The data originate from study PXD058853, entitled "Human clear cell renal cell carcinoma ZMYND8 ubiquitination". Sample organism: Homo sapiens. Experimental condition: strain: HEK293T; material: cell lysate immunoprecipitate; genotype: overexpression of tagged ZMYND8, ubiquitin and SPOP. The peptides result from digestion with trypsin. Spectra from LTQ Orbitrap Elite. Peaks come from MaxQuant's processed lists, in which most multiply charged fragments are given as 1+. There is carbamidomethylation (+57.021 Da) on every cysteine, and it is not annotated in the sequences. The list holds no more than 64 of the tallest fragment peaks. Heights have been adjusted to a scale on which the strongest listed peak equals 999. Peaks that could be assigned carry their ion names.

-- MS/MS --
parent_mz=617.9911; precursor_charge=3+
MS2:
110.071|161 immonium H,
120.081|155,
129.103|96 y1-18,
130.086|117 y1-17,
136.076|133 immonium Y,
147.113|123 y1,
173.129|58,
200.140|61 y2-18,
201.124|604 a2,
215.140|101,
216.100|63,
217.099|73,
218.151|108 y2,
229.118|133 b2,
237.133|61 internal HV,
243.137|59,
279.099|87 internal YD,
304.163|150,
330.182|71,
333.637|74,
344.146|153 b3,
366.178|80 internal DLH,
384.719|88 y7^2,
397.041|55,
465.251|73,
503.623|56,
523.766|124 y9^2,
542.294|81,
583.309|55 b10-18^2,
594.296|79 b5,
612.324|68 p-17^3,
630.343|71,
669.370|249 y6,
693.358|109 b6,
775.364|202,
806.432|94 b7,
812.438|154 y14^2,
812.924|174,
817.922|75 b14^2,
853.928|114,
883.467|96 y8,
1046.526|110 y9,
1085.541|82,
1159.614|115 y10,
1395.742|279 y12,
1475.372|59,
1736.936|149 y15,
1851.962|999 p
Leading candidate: DLDLHVIYDVSHNIAK, probability 0.99
Modifications: none; Calculated monoisotopic mass: 1850.9527 Da; Share of listed intensity explained: 73%; Cleavages seen: 12 of 15; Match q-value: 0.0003; Specificity: one end was not made by the enzyme